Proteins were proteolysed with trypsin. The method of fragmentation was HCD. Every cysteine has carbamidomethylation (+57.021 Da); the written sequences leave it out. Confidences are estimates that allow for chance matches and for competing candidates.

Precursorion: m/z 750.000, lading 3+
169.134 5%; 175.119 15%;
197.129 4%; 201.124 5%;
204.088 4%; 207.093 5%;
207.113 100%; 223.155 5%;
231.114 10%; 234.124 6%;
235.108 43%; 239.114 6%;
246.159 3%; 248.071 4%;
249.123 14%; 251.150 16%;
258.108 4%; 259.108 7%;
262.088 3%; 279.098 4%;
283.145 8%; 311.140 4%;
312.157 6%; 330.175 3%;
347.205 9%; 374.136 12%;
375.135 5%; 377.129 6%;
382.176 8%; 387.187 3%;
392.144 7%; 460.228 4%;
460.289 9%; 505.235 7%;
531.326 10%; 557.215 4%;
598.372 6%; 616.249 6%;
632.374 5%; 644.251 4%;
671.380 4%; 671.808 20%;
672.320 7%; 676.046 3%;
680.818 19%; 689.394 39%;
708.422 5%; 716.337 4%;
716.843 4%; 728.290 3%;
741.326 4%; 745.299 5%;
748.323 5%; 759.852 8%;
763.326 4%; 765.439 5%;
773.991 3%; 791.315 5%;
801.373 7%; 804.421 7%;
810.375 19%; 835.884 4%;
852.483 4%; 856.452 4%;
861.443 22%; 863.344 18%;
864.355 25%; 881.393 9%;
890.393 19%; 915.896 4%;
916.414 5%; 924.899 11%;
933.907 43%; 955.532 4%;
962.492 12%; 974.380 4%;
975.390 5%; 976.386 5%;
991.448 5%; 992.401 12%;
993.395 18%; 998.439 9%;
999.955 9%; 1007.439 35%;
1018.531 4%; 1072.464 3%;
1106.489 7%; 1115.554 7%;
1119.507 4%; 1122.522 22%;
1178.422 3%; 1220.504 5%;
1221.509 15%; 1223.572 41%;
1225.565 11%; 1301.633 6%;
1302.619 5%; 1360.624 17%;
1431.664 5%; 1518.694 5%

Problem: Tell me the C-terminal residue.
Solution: It is arginine (R).

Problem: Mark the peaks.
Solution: 175.119 = y1, 246.159 = y2, 347.205 = y3, 460.289 = y4, 531.326 = y5, 632.374 = y6, 689.394 = y7, 804.421 = y8, 861.443 = y9, 962.492 = y10, 1122.522 = y11, 1223.572 = y12, 1360.624 = y13, 680.818 = y13++, 1431.664 = y14, 716.337 = y14++, 1518.694 = y15, 759.852 = y15++, 810.375 = y16++, 890.393 = y17++, 933.907 = y18++, 1007.439 = y19++, 235.108 = b2, 382.176 = b3, 330.175 = y3-NH3, 671.380 = y7-H2O, 671.808 = y13-H2O++, 801.373 = y16-H2O++, 881.393 = y17-H2O++, 924.899 = y18-H2O++, 998.439 = y19-H2O++, 207.113 = a2, 239.114 = int. HT, 248.071 = int. SC, 262.088 = int. CT, 283.145 = int. YF-CO, 311.140 = int. YF, 716.843 = y14++ M+1

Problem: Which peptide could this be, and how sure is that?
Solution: AYFSCTSAHTCTGDGTALTAR [0.99]

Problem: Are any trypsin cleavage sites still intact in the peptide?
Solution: No missed cleavages.

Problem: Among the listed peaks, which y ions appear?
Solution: y1, y2, y3, y4, y5, y6, y7, y8, y9, y10, y11, y12, y13, y14, y15, y16, y17, y18 and y19.

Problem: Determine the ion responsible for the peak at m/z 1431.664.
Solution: m/z 1431.664: y14, the last 14 residues (AHTCTGDGTALTAR), charge 1+.